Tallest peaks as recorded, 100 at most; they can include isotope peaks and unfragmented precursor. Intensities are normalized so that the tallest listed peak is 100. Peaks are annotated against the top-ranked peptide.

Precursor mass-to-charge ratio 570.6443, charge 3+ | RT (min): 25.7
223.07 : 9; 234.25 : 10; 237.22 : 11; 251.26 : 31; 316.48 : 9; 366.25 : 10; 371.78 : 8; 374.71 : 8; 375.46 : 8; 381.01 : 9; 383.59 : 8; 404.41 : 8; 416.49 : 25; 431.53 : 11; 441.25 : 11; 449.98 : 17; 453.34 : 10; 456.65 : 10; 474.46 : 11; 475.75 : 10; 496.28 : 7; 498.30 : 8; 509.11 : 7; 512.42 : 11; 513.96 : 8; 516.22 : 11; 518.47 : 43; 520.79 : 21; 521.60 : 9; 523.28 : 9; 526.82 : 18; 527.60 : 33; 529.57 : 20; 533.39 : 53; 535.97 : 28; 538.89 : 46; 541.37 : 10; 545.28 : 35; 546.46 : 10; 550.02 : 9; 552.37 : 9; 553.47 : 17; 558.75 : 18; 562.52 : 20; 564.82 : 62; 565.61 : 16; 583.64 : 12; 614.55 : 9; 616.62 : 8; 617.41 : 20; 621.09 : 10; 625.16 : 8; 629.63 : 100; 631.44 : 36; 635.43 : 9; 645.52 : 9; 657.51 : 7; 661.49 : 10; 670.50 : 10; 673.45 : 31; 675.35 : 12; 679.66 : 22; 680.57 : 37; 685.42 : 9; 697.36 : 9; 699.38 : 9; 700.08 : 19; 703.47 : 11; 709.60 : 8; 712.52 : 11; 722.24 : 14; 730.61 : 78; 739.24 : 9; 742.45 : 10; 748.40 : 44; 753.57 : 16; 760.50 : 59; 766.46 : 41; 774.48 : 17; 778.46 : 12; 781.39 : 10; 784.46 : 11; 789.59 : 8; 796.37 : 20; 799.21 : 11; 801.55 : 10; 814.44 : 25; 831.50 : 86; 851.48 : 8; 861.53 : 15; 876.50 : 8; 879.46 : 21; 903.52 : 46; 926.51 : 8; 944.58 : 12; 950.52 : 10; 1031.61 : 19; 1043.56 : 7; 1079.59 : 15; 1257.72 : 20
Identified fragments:
ion	m/z
y11^2	629.63
y7	831.50
y13^2	730.61
precursor-18^3	564.82
y6	760.50
y14^3	533.39
b7-18	748.40
y4	518.47
b7	766.46
y5	631.44
b2	251.26
y7^2	416.49
b8	879.46
y11	1257.72
y9	1031.61
b8-18	861.53
b10	1079.59
y8	944.58
y14^2	799.21
b4	453.34
b9	950.52
b9^2	475.75
y6-18	742.45
a8	851.48
b7^2	383.59
y8-18	926.51
y3	404.41
Possible peptides:
1. LHTTPESIAEINTRK (99%)
Calculated monoisotopic mass: 1708.9108 Da | Order taken from the database: P5-E6, T13-K15

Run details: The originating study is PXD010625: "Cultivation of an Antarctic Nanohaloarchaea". Experimental condition: run type: fraction series; organism: Candidatus Nanohaloarchaeum antarcticus with Halorubrum lacusprofundi (enrichment co-culture); material: cells (whole cell protein extract); extract: SDS-PAGE gel slice, in-gel trypsin digest; fraction: gel slice 52-95 kDa. Digestion of the proteins employed trypsin. Run on Orbitrap Fusion Lumos. Expect fragment mass errors of up to 0.5 m/z.